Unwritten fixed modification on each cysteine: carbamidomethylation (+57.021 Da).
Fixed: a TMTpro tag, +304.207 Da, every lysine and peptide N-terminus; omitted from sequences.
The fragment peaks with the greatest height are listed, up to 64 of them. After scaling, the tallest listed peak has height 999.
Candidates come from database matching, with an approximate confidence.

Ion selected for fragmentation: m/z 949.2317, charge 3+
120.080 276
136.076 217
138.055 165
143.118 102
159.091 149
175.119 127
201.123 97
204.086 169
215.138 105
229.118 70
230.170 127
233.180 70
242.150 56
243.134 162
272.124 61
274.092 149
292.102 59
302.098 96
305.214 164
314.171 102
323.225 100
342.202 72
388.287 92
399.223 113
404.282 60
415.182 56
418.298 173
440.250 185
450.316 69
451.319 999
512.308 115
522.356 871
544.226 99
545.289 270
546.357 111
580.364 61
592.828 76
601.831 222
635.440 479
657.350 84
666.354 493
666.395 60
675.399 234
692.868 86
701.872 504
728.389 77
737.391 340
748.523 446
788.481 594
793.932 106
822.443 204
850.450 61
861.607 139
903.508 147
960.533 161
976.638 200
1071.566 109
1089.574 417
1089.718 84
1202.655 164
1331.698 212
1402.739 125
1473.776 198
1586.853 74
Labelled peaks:
* 201.12 = LD-CO internal
* 215.14 = EL-CO internal
* 229.12 = LD internal
* 242.15 = ALG internal
* 243.13 = EL internal
* 272.12 = EAA internal
* 302.10 = DGE internal
* 305.21 = intact tag
* 314.17 = LEA internal
* 342.20 = LLD internal
* 399.22 = GLLD internal
* 415.18 = ELDG internal
* 418.30 = b1
* 451.32 = y1
* 522.36 = y2
* 546.36 = b2
* 635.44 = y3
* 675.40 = b3
* 748.52 = y4
* 788.48 = b4
* 861.61 = y5
* 903.51 = b5
* 960.53 = b6
* 976.64 = y6
* 1071.57 = b7-H2O
* 1089.57 = b7
* 1089.72 = y7
* 1202.66 = b8
* 1331.70 = b9
* 1402.74 = b10
* 1473.78 = b11
* 1586.85 = b12
Suggested sequence: LQELDGELEAALGLLDIILAK
Est. probability: 0.99
Mods: only the fixed ones
Elemental formula: C117[13C]14H223N25[15N]4O39
Calculated mass: 2844.6709 Da
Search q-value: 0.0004
Protein's organism: Homo sapiens
Measured neutral mass: 2844.673 Da
Residues the ladder does not order: G13-L14

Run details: The analysed material came from Homo sapiens. Digest: trypsin. Fragmentation by HCD; spectra measured on Orbitrap Exploris 480.